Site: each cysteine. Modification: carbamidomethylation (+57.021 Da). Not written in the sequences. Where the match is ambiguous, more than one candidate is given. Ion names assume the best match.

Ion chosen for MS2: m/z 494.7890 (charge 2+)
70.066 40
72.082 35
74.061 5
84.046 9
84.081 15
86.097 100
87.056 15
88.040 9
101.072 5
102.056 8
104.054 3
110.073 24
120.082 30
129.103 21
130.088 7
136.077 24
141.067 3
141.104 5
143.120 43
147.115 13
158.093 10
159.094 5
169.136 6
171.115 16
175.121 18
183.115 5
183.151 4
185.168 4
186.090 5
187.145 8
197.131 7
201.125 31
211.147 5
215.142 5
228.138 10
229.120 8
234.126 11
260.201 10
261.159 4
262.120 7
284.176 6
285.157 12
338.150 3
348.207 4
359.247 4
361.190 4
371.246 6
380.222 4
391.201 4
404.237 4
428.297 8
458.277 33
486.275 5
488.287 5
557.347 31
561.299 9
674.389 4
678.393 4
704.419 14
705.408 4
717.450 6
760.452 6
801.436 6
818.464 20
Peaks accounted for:
imm P: 70.066
imm V: 72.082
imm L/I: 86.097
imm N: 87.056
imm F: 120.082
a2: 143.120
y1-NH3: 158.093
int PV-CO: 169.136
b2: 171.115
y1: 175.121
int PV: 197.131
int IN: 228.138
int NF-CO: 234.126
int NF: 262.120
b3: 285.157
int NFV: 361.190
y3: 371.246
y4: 458.277
parent-NH3++: 486.275
y5: 557.347
y6: 704.419
y7-NH3: 801.436
y7: 818.464
Peptide matches:
- GINFVSPVR	99%
Modifications: none
Elemental formula: C45H73N13O12
Theoretical neutral mass: 987.5502 Da
Backbone bonds with an ion: 6 of 8
Source protein: Dipeptidyl peptidase 1 (CTSC, P53634)
Residues: 242-250
Taxon: Homo sapiens
Peptide ends: one end was not made by the enzyme

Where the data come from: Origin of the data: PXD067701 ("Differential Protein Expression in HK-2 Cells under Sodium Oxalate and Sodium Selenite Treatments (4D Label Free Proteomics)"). The sample material stems from Homo sapiens. The protein sample was treated with trypsin for digestion. These are HCD spectra acquired on Q Exactive.